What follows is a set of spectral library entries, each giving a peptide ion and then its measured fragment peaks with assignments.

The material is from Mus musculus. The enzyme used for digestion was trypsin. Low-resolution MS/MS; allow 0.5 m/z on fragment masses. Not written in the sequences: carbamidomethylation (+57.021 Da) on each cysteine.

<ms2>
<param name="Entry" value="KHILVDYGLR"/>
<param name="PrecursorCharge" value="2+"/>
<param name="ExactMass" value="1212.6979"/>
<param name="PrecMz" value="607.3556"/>
<MZ>223.1 231.1 251.1 266.2 338.2 379.1 414.0 472.0 482.1 492.2 493.0 494.0 508.3 509.3 513.1 517.3 521.3 533.9 536.1 541.4 543.4 544.3 558.4 560.0 560.7 562.4 563.4 567.0 569.5 571.1 572.2 575.8 576.9 578.4 579.2 580.4 583.4 585.0 586.8 589.1 590.0 591.2 592.2 593.1 595.2 596.0 596.7 598.1 598.8 623.3 659.7 706.4 707.5 722.4 723.5 734.1 776.9 818.0 835.4 836.4 948.5 949.6 1085.7 1086.5</MZ>
<intensity>2 6 5 2 2 4 2 2 2 2 3 3 18 4 3 2 2 2 2 2 100 2 2 2 2 2 4 2 2 2 6 6 2 2 3 2 2 4 7 19 12 3 5 2 4 2 2 23 11 3 3 12 4 5 2 2 2 2 21 9 18 8 3 2</intensity>
<annotation>"" "" "" "b2" "" "b3" "" "" "" "b4" "" "" "y4" "y4+i" "" "" "" "" "" "" "y9²⁺" "" "" "" "" "" "a5" "" "" "" "" "" "" "" "" "" "" "" "" "" "" "" "" "" "" "" "" "p-H2O²⁺" "" "y5" "" "b6" "b6+i" "y6" "y6+i" "" "" "" "y7" "y7+i" "y8" "y8+i" "y9" "y9+i"</annotation>
</ms2>
Match confidence: 0.99

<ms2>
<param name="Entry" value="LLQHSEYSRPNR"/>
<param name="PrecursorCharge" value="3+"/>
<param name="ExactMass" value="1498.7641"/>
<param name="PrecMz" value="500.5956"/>
<MZ>199.2 227.1 355.2 370.5 382.7 385.2 386.1 387.1 388.2 396.8 405.3 406.0 406.9 413.5 414.2 419.5 420.2 425.2 451.5 456.9 459.9 461.2 463.0 463.9 465.2 466.3 477.8 482.1 482.9 483.9 485.0 489.0 490.5 491.4 492.3 494.6 505.0 558.0 564.5 565.3 573.4 574.2 579.4 619.8 620.5 628.6 629.4 637.4 638.2 663.5 676.6 685.3 694.0 694.9 708.3 740.4 827.5</MZ>
<intensity>8 4 3 1 3 3 3 2 2 11 1 1 4 8 4 60 3 10 3 3 2 4 23 4 2 1 2 4 7 1 1 9 4 11 3 1 2 1 6 1 72 6 1 3 2 27 11 100 9 2 2 1 9 1 2 2 1</intensity>
<annotation>"a2" "b2" "b3" "" "" "" "y3" "" "" "y6²⁺" "" "" "" "" "" "y10-H2O³⁺" "" "y10³⁺" "" "" "" "y7²⁺" "y11³⁺" "" "" "" "" "" "" "" "" "" "" "" "" "" "y8²⁺" "" "" "" "y9²⁺" "" "" "" "" "y10-H2O²⁺" "" "y10²⁺" "" "" "" "" "y11²⁺" "" "" "" ""</annotation>
</ms2>
Match confidence: 0.99